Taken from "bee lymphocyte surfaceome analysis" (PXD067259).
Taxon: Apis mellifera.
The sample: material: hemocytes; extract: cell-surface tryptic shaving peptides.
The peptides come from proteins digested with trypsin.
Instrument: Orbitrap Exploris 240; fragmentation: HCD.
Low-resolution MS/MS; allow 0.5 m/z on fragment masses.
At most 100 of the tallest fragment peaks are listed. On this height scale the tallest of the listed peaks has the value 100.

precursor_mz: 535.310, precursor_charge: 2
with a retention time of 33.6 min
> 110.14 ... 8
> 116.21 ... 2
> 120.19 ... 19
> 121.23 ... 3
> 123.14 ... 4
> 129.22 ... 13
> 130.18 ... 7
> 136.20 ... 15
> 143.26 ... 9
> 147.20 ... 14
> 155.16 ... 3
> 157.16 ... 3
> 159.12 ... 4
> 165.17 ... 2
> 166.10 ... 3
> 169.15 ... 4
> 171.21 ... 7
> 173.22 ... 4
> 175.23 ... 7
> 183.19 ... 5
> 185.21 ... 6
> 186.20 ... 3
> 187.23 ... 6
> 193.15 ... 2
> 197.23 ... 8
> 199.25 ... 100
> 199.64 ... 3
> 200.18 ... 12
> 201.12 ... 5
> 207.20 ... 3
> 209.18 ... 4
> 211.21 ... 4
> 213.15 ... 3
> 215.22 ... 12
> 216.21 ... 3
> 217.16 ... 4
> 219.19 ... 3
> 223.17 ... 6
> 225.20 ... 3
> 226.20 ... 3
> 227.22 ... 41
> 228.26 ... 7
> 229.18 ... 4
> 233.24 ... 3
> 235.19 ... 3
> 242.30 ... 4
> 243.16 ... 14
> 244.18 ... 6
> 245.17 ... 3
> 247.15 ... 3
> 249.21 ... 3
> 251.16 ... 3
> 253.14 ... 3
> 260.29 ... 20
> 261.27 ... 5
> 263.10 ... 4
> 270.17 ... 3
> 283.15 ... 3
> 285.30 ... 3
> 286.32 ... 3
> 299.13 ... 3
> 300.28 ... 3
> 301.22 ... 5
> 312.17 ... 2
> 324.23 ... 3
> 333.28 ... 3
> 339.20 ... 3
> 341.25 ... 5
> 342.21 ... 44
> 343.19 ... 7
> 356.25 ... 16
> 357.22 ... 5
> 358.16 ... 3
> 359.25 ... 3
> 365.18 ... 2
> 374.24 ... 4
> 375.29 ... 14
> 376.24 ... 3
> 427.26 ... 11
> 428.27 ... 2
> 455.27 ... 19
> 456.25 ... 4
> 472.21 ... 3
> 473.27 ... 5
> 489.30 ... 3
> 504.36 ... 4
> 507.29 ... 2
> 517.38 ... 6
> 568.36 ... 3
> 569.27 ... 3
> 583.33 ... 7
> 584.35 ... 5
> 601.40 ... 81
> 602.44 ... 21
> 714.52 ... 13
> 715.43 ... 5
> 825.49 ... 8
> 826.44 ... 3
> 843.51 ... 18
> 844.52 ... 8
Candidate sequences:
* LIEIPEDLK	firm, 99%
Modified residues: none
Formula: C49H84N10O16
Monoisotopic mass: 1068.6067 Da
Share of listed intensity explained: 49%
Backbone bonds with an ion: 7 of 8
Taxon: Apis mellifera
Measured neutral mass: 1068.605 Da
Residues the ladder does not order: none
Assignments: 147.20 is y1 +K; 260.29 is y2 +L; 375.29 is y3 +D; 504.36 is y4 +E; 601.40 is y5 +P; 714.52 is y6 +I; 843.51 is y7 +E; 227.22 is b2 +LI; 356.25 is b3 +E; 129.22 is y1-H2O; 242.30 is y2-H2O; 243.16 is y2-NH3; 583.33 is y5-H2O; 825.49 is y7-H2O; 199.25 is a2; 376.24 is y3 isotope; 602.44 is y5 isotope; 715.43 is y6 isotope; 844.52 is y7 isotope